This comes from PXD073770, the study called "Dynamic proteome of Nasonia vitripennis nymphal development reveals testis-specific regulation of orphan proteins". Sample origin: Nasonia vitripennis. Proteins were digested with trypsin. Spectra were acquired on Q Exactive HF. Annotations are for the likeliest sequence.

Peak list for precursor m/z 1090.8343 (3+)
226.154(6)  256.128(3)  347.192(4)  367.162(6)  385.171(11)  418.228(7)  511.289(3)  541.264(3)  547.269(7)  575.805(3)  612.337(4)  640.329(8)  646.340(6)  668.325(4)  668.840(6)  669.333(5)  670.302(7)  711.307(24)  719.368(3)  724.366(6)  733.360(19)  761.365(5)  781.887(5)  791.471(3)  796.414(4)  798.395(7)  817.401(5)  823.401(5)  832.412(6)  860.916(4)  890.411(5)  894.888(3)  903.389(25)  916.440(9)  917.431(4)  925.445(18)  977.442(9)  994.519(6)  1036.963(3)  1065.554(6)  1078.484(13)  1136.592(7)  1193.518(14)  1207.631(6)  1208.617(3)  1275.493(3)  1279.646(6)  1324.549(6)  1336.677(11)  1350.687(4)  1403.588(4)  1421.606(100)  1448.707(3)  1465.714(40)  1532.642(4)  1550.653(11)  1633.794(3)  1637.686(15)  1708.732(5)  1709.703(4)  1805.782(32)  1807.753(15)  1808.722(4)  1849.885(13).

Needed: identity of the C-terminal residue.
Lysine [K].

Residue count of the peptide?
Residues: 31.

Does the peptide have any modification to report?
No, there is none to report.

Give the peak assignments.
347.192 -> y(3) +AEK | 418.228 -> y(4) +A | 547.269 -> y(5) +E | 646.340 -> y(6) +V | 761.365 -> y(7) +D | 890.411 -> y(8) +E | 977.442 -> y(9) +S | 1078.484 -> y(10) +T | 1193.518 -> y(11) +D | 1324.549 -> y(12) +M | 1421.606 -> y(13) +P | 711.307 -> y(13)++ | 1550.653 -> y(14) +E | 1637.686 -> y(15) +S | 1708.732 -> y(16) +A | 1805.782 -> y(17) +P | 903.389 -> y(17)++ | 541.264 -> b(5) | 670.302 -> b(6) +E | 798.395 -> b(7) +K | 994.519 -> b(9) +PV | 1065.554 -> b(10) +A | 1136.592 -> b(11) +A | 1207.631 -> b(12) +A | 1336.677 -> b(13) +E | 668.840 -> b(13)++ | 1465.714 -> b(14) +E | 733.360 -> b(14)++ | 781.887 -> b(15)++ +P | 1633.794 -> b(16) +A | 817.401 -> b(16)++ | 860.916 -> b(17)++ +S | 1849.885 -> b(18) +E | 925.445 -> b(18)++ | 1403.588 -> y(13)-H2O | 1532.642 -> y(14)-H2O | 894.888 -> y(17)-NH3++ | 1448.707 -> b(14)-NH3 | 916.440 -> b(18)-H2O++ | 256.128 -> a(3) | 226.154 -> internal PK | 385.171 -> internal EPAS | 612.337 -> internal PKEEK

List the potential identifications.
DAPKEEKPVAAAEEPASEPMDTSEDVEAAEK [almost certain, 99%]

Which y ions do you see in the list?
y3, y4, y5, y6, y7, y8, y9, y10, y11, y12, y13, y14, y15, y16 and y17.

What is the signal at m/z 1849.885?
The peak at m/z 1849.885 is b(18): the first 18 residues (DAPKEEKPVAAAEEPASE), charge 1+.

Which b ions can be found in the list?
b5, b6, b7, b9, b10, b11, b12, b13, b14, b15, b16, b17 and b18.

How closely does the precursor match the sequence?
The calculated m/z equals 1090.8329; accordingly, the error equals +1.3 ppm.